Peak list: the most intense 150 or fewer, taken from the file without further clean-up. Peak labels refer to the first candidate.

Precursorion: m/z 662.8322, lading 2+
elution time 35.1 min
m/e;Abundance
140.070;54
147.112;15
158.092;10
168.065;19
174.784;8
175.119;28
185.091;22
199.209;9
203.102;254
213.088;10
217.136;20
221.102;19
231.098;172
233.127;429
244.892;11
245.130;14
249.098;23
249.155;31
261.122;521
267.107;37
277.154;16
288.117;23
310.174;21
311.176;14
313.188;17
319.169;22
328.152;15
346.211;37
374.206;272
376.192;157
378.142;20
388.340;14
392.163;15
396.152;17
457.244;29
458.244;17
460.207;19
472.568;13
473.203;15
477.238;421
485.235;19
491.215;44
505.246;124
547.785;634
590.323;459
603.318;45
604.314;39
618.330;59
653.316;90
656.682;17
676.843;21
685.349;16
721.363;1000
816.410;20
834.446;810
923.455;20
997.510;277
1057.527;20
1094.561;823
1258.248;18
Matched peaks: 175.119 y1 +R, 319.169 y3 +SG, 376.192 y4 +G, 477.238 y5 +T, 590.323 y6 +I, 721.363 y7 +M, 834.446 y8 +I, 997.510 y9 +Y, 1094.561 y10 +P, 547.785 y10^2+, 231.098 b2 +TE, 328.152 b3 +P, 491.215 b4 +Y, 158.092 y1-17, 213.088 b2-18, 473.203 b4-18, 203.102 a2, 217.136 internal IM-28, 233.127 internal PY-28, 245.130 internal IM, 261.122 internal PY, 277.154 internal YI, 374.206 internal PYI, 505.246 internal PYIM, 618.330 internal PYIMI
Proposed sequence: TEPYIMITGSGR
Certainty: 0.99
PTMs: none; Calculated mass: 1323.6493 Da; Bond coverage: 9 of 11; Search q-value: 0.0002; Order not shown by the fragments: T1-E2, S10-G11

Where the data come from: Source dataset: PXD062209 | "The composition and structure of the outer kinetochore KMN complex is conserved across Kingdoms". The sample material stems from Arabidopsis thaliana. Conditions of this sample: material: cell suspension culture; extract: GSrhino affinity purification, on-bead digest. Protein digestion was performed with trypsin. Instrument for these spectra: Q Exactive.